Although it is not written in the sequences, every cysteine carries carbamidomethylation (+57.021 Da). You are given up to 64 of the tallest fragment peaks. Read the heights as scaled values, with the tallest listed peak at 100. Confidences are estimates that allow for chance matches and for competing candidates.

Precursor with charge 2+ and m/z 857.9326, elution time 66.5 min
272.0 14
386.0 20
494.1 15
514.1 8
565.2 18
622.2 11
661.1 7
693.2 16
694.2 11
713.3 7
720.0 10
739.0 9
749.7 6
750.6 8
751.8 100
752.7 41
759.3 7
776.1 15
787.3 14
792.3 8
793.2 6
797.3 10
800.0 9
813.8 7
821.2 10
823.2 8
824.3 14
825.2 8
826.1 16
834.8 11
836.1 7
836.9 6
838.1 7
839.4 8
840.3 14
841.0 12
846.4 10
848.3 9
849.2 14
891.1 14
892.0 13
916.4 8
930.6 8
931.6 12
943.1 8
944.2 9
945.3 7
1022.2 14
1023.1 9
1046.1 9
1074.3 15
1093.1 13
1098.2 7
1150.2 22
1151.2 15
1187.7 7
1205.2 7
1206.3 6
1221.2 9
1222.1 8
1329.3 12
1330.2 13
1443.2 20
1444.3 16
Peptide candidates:
  VLPALAGAMDDFQNPR: 99%
PTMs: none
Monoisotopic mass: 1713.8508 Da
Intensity explained: 45%
Bonds covered: 11 of 15
Residues the ladder does not order: V1-L2, P3-L5, P15-R16
Explained peaks: 751.8 y14++, 1150.2 y10, 386.0 y3, 565.2 b6, 693.2 b8, 776.1 y6, 494.1 b5, 1151.2 y10 iso1, 891.1 y7, 824.3 b9, 1022.2 y8, 272.0 y2, 1093.1 y9, 1329.3 b13, 622.2 b7, 1023.1 y8 iso1, 1221.2 y11, 514.1 y4, 825.2 b9 iso1, 1222.1 y11 iso1, 661.1 y5

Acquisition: The proteins had been digested by trypsin. Fragmentation was done with CID. Expect fragment mass errors of up to 0.5 m/z.